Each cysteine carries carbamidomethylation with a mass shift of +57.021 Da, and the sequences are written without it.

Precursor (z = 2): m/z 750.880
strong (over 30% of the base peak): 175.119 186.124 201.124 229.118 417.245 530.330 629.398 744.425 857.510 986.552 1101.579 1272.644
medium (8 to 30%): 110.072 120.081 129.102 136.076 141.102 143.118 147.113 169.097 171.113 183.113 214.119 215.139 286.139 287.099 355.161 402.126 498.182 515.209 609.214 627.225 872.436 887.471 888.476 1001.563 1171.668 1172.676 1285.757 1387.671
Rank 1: LDGNDELDVLLER, near certain, 99%
Modifications: none; Theoretical neutral mass: 1499.7468 Da; Matched intensity: 67%; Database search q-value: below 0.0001; Protein: Type VI secretion system contractile sheath small subunit (tssB, Q0JYF8); Organism: Cupriavidus necator
Assignments: y6 744.425, y7 857.510, y4 530.330, y8 986.552, y5 629.398, b2 229.118, y9 1101.579, y1 175.119, y11 1272.644, y3 417.245, a2 201.124, y12 1387.671, int. DGN 287.099, b6-NH3 627.225, b3 286.139, b5 515.209, int. DGND 402.126, b5-NH3 498.182

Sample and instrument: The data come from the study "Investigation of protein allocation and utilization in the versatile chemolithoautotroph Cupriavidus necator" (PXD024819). Organism of origin: Cupriavidus necator H16. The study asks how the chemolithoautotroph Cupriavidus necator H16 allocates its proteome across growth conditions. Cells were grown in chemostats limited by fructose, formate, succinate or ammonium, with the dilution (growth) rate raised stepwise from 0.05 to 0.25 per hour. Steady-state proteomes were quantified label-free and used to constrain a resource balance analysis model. The proteins were cleaved with trypsin. Data were collected with HCD fragmentation on Q Exactive HF.